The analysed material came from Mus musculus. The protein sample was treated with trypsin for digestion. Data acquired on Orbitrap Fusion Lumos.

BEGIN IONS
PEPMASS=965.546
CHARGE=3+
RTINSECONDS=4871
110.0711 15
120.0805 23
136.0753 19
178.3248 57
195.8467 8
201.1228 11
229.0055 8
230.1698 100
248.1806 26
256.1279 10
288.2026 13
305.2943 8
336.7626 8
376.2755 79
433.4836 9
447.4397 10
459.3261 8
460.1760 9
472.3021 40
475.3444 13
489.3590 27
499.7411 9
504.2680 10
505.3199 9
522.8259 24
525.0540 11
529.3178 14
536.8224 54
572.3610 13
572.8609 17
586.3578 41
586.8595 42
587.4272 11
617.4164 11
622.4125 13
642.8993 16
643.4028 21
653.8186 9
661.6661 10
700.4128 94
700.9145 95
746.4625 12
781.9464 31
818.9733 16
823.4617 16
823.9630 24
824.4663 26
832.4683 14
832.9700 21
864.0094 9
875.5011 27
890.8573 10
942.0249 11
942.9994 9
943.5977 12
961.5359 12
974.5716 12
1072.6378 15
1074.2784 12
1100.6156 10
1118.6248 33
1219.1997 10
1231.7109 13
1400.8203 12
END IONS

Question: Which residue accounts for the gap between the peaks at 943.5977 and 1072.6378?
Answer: With a residue mass of 129.0426, glutamate (E) matches the gap of 129.0401.

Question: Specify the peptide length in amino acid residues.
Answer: Length: 20 residues.

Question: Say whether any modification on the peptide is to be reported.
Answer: Yes, the peptide is modified: a TMT 6/10/11-plex tag on the N-terminus, a TMT 6/10/11-plex tag on K1 and a TMT 6/10/11-plex tag on K20.

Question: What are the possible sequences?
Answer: [+229.1629]-K[+229.1629]LGADEVIDYTLGSVEEQLK[+229.1629] (prob. 0.99)

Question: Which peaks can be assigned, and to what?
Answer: 376.28 (y1) | 489.36 (y2) | 617.42 (y3) | 746.46 (y4) | 875.50 (y5) | 974.57 (y6) | 1118.62 (y8) | 1231.71 (y9) | 587.43 (b1) | 943.60 (b5) | 472.30 (b5^2) | 1072.64 (b6) | 536.82 (b6^2) | 586.36 (b7^2) | 642.90 (b8^2) | 700.41 (b9^2) | 781.95 (b10^2) | 832.47 (b11^2) | 1100.62 (y8-18) | 823.46 (b11-18^2) | 823.96 (b11-17^2) | 136.08 (immonium Y) | 230.17 (whole tag) | 586.86 (b7^2 iso1) | 643.40 (b8^2 iso1) | 700.91 (b9^2 iso1) | 824.47 (b11-17^2 iso1) | 832.97 (b11^2 iso1)

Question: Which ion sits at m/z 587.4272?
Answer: m/z 587.4272 is identified as b1, representing the first residue (K), charge 1+.